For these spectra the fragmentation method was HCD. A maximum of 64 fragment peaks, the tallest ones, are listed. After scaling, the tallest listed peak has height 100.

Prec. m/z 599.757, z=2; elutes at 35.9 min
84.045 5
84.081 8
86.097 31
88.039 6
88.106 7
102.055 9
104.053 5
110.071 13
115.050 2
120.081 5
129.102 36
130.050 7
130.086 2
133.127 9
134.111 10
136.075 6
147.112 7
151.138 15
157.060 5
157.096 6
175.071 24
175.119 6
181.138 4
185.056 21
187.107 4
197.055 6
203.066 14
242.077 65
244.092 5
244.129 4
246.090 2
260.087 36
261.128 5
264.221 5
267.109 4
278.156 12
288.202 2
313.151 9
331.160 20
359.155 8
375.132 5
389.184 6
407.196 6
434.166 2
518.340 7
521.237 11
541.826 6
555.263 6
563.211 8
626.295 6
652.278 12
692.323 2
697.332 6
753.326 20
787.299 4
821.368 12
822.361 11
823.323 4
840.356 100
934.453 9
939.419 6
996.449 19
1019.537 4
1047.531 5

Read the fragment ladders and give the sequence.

From precursor m/z 599.757 and charge 2+, the neutral mass comes to 1197.499 Da.

y ladder, read from the C-terminal end, beginning with water plus a proton (19.018):
y1 147.112: +128.094 = K
y2 278.156: +131.044 = M
y3 407.196: +129.040 = E
y4 521.237: +114.041 = N
y5 652.278: +131.041 = M
y6 753.326: +101.048 = T
y7 840.356: +87.030 = S
y8 939.419: +99.063 = V
y9 996.449: +57.030 = G
From the final y ion to the whole peptide (MH+): 202.06 = possibly A + M, or D + S

b series, read from the N-terminus, beginning at a proton (1.007):
b2 203.066: +202.059 = possibly A + M, or D + S
b3 260.087: +57.021 = G
b4 359.155: +99.068 = V

Putting the steps together: [202.059 Da]GVSTMNEMK. This is not a full sequence.

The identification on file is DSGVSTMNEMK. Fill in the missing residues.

202.059: DS, 202.059 by calculation
Peptide mass: 1197.501 Da (calculated).

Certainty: high, 99%
Fragment ions: y7 840.356, b3-H2O 242.077, b3 260.087, y1-H2O 129.102, a2 175.071, b2-H2O 185.056, y6 753.326, a4 331.160, y9 996.449, b2 203.066, y2 278.156, y5 652.278, y4 521.237, imm E 102.055, imm K-NH3 84.081, b4 359.155, y1 147.112, y3 407.196, a1 88.039, y3-H2O 389.184, y8 939.419, internal-GV 157.096, imm M 104.053, y2-NH3 261.128, internal-MNE 375.132, internal-NE 244.092, imm E-H2O 84.045, y7-NH3 823.323, internal-VS 187.107, internal-SGV 244.129, internal-STMN 434.166, internal-MN 246.090, y1-NH3 130.086